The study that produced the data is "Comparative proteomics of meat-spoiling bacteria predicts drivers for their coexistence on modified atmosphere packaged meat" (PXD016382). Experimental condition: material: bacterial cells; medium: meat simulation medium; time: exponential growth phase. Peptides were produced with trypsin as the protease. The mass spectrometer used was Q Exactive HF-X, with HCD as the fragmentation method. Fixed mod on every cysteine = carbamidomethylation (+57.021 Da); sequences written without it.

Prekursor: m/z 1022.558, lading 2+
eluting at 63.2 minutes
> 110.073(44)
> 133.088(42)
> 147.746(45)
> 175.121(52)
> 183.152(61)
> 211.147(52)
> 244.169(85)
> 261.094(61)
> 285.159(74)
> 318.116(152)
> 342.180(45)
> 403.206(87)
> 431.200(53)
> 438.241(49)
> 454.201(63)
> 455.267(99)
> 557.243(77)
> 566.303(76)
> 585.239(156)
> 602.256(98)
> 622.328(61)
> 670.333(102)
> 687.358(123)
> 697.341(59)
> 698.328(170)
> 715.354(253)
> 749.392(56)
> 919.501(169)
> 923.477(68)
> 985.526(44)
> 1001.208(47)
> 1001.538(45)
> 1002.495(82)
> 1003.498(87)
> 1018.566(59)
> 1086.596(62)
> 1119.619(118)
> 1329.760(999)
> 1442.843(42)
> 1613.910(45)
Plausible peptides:
#1 MEGLGNIPITVGLFEQTPK (99%)
Molecular formula: C92H150N22O28S | Theoretical neutral mass: 2043.0711 Da | Matched intensity: 74% | Bonds covered: 10 of 18 | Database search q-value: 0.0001 | Residues the ladder does not order: M1-E2, G5-N6, P8-I9, G12-L13, F14-T17, P18-K19
Interpreted peaks: 1329.760: y12 | 715.354: b7 | 698.328: b7-NH3 | 919.501: y8 | 585.239: b6-NH3 | 318.116: b3 | 687.358: a7 | 1119.619: y10 | 455.267: y4-H2O | 403.206: a4 | 244.169: y2 | 285.159: internal LGN | 261.094: b2 | 183.152: internal IP-CO | 1018.566: y9 | 697.341: b7-H2O | 749.392: y6 | 431.200: b4 | 211.147: internal IP | 342.180: internal GLGN | 1613.910: y15 | 1001.538: y9-NH3 | 1442.843: y13